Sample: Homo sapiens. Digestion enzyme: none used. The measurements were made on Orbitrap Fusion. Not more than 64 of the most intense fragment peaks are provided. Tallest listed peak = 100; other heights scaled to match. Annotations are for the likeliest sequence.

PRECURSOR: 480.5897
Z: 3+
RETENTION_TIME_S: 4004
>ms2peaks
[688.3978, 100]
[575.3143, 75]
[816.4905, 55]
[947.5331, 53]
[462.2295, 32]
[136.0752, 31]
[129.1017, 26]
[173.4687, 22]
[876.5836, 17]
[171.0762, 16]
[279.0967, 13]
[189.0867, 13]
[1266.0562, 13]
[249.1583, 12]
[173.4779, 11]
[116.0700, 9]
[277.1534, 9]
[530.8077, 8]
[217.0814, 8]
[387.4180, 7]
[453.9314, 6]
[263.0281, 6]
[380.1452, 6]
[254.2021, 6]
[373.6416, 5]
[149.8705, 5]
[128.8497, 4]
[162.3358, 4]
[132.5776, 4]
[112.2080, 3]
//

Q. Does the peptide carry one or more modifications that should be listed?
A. No.

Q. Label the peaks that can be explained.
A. y4 462.2295, y5 +L 575.3143, y6 +I 688.3978, y7 +K 816.4905, y8 +M 947.5331, y9^2 +L 530.8077, b2 +TD 217.0814, b3 +Y 380.1452, a2 189.0867, YL-CO internal 249.1583, YL internal 277.1534, DY internal 279.0967, imm(Y) 136.0752

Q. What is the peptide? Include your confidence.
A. TDYLMKILTERG (99%)

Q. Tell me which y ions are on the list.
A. y4, y5, y6, y7, y8 and y9.

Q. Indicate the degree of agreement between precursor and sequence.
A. Computed m/z 480.5903, giving -1.2 ppm error.